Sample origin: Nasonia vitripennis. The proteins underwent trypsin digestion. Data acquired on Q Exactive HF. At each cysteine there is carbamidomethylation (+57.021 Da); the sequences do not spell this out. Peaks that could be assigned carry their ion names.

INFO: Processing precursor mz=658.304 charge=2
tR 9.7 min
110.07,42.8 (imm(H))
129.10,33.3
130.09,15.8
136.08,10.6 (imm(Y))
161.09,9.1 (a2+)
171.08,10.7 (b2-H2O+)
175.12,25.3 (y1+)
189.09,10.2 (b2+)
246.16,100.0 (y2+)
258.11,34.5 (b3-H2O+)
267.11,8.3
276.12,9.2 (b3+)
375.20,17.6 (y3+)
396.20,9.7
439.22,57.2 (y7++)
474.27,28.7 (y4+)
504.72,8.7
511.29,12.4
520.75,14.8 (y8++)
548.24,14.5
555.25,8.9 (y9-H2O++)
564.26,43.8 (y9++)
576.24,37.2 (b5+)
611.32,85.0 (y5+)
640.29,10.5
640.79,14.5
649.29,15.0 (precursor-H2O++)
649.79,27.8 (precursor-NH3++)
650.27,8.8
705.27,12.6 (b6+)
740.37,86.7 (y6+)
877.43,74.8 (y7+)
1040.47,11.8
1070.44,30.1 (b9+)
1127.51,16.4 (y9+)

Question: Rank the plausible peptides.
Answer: STSYHEHVEAR
Confidence: confident, 99%

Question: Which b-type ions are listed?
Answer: b2, b3, b5, b6 and b9.